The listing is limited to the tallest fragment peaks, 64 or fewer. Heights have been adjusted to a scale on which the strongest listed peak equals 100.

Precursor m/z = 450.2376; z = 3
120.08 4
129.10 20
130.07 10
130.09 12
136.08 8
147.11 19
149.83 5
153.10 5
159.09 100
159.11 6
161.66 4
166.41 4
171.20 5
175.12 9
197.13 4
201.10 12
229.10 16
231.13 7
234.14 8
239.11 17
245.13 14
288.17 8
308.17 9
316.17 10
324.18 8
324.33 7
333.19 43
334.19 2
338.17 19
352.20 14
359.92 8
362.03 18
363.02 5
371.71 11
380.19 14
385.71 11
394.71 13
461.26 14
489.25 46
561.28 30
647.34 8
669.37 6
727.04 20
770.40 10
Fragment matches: 147.11: y1; 333.19: y2; 561.28: y4; 239.11: b2; 352.20: b3; 489.25: b4; 245.13: b4²⁺; 338.17: b5²⁺; 394.71: b6²⁺; 129.10: y1-H2O; 130.09: y1-NH3; 334.19: b3-H2O; 770.40: b6-H2O; 385.71: b6-H2O²⁺; 461.26: a4; 201.10: PM-CO internal; 229.10: PM internal; 159.09: imm. W
Peptide matches:
#1 HTIHWLPMWK: 0.99
Modified residues: none
Elemental formula: C66H93N17O12S
Explained intensity: 66%
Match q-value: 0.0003
Order taken from the database: H1-T2, P7-M8

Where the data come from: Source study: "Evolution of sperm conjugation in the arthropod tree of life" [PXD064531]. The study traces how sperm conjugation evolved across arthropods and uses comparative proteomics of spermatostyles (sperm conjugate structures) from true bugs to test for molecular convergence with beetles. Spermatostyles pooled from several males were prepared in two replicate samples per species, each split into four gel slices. Sample details: organism: Cuerna striata; material: spermatostyles (pooled from several males); extract: SDS-PAGE gel slice, in-gel tryptic digest; fraction: gel slice 3. Protease used: trypsin. Recorded on Orbitrap Fusion Lumos.